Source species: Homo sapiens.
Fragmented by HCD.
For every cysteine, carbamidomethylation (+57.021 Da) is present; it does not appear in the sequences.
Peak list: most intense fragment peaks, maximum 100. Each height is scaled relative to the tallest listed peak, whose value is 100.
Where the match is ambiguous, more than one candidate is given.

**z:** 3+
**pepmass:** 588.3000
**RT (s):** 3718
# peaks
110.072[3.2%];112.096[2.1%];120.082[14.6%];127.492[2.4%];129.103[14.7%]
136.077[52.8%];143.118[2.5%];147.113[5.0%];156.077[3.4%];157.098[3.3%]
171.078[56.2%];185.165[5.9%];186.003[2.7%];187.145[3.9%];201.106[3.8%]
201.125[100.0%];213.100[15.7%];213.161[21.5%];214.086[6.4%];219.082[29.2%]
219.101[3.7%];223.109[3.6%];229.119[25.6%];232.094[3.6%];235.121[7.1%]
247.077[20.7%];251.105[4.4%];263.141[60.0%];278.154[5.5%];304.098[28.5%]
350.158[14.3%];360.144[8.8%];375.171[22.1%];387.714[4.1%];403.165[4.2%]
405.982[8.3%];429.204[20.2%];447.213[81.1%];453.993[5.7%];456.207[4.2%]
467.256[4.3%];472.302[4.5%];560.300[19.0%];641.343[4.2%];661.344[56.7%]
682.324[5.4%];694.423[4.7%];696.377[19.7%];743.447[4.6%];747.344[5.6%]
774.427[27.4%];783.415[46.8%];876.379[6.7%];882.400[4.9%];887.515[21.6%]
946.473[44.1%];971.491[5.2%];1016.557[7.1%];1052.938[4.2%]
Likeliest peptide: N[Deamidated]MGVSSGLELITLPHGH, probability 0.90 / N[Deamidated]MGVSSGLELLTLPHGH, probability 0.10
Mass alone cannot separate the I and L versions.
PTMs: deamidation on N1
Formula: C76H123N21O25S
Monoisotopic mass: 1761.8720 Da
Error: +3.5 ppm
Backbone bonds with an ion: 12 of 16
Residues the ladder does not order: N1-M2, S5-L8
Peak annotations (first sequence): imm H = 110.072, y_1+ = 156.077, y_2+ = 213.100, a_2+ = 219.082, internal-SSG = 232.094, b_2+ = 247.077, b_3+ = 304.098, y_3+ = 350.158, a_4+ = 375.171, y_7++ = 387.714, b_4+ = 403.165, y_4-H2O+ = 429.204, y_4+ = 447.213, y_5+ = 560.300, y_6+ = 661.344, b_8+ = 747.344, y_7+ = 774.427, b_9+ = 876.379, y_8+ = 887.515, y_9+ = 1016.557